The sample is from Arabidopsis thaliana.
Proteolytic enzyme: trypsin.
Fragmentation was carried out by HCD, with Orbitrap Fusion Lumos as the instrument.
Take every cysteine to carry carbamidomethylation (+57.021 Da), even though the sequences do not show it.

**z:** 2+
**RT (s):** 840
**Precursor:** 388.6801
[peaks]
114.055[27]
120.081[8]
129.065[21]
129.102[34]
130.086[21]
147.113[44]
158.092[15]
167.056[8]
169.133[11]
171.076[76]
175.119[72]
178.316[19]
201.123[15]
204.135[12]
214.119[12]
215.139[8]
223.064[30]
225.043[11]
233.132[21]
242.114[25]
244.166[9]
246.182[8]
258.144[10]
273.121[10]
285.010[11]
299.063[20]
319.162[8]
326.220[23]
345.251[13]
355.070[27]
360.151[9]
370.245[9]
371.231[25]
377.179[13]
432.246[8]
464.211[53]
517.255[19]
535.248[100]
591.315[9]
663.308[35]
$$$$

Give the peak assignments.
175.119 y1 | 377.179 y3 | 464.211 y4 | 535.248 y5 | 663.308 y7 | 114.055 b1 | 171.076 b2 | 242.114 b3 | 158.092 y1-NH3 | 273.121 y2-NH3 | 360.151 y3-NH3 | 214.119 a3 | 129.065 internal-GA

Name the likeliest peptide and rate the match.
1. [+42.0106]-AGAASSDR [very high]

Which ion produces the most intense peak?
The peak at m/z 535.248 is assigned to y5, which represents the last 5 residues (ASSDR), charge 1+.

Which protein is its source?
YTH domain-containing protein ECT1 (ECT1, Q3MK94), residues 2 to 9 (not unique: other genes encoding it, 3).

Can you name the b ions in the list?
b1, b2 and b3.

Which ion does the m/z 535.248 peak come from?
m/z 535.248, ion y5, the last 5 residues (ASSDR), charge 1+.